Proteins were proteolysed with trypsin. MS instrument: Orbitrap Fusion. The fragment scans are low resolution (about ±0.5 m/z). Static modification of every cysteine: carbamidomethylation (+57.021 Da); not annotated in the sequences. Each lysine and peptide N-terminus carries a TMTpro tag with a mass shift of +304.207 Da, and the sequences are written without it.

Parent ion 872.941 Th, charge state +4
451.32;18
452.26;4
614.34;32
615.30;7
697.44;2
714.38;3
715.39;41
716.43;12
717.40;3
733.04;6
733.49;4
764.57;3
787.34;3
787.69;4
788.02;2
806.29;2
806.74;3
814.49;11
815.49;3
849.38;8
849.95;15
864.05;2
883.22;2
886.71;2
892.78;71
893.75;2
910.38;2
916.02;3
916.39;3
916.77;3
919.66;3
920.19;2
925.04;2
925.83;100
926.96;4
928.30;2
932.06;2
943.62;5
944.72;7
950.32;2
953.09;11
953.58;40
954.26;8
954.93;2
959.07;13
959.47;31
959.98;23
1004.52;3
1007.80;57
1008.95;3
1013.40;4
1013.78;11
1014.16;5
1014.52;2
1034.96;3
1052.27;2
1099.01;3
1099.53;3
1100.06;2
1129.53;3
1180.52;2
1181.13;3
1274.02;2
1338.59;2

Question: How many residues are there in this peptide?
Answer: 26 residues in total.

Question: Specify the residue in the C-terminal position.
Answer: Lysine, i.e. K.

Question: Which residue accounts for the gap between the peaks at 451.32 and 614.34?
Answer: A residue mass of 163.06, that of tyrosine (Y), matches the observed gap of 163.02.

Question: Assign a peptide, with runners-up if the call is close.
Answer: SPPEISHGVVAHTSDSYQYGEEVTYK [0.99]

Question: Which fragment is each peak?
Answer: y1 at 451.32 | y1 M+1 at 452.26 | y2 at 614.34 | y2 M+1 at 615.30 | y3 or b4 at 715.39 | y4 at 814.49 | y4 M+1 at 815.49 | b22^3 at 892.78 | y22^3 or b23^3 at 925.83 | y5 at 943.62 | b16^2 at 953.58 | b24^3 at 959.47 | b25^3 at 1013.78 | b17^2 at 1034.96 | b18^2 at 1099.01 | y7 at 1129.53 | b19^2 at 1180.52